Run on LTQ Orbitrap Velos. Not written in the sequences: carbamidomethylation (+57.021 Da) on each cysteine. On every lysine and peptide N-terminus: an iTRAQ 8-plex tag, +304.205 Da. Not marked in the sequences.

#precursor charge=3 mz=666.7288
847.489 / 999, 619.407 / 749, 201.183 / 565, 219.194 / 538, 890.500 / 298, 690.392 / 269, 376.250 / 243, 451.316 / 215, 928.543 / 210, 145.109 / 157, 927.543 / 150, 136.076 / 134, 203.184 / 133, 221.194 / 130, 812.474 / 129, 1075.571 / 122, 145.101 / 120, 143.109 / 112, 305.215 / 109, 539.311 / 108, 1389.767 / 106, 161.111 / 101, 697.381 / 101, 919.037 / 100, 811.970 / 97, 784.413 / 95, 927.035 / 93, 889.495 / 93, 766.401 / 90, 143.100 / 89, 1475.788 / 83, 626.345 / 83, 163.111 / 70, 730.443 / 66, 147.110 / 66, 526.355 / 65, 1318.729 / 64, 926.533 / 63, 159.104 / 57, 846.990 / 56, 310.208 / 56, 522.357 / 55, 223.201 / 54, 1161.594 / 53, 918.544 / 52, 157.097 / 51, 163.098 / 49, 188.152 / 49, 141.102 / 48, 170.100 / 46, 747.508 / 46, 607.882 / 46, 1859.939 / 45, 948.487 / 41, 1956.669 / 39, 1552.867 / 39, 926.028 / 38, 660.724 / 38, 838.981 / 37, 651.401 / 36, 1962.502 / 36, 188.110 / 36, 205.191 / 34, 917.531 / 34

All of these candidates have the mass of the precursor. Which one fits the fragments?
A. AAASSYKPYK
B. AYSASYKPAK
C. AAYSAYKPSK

Candidate B: AYSASYKPAK. Matching the b and y ions to the spectrum gives 3 for A, 15 for B and 5 for C.

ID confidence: high
Peaks accounted for: imm Y (136.076) | whole tag (305.215) | y3++ (310.208) | b1 (376.250) | y1 (451.316) | y2 (522.357) | y4++ (526.355) | b2 (539.311) | y5++ (607.882) | y3 (619.407) | b3 (626.345) | y6++ (651.401) | precursor-H2O+++ (660.724) | b7++ (690.392) | b4 (697.381) | y8++ (730.443) | b5-H2O (766.401) | b5 (784.413) | y9++ (811.970) | y9++ M+1 (812.474)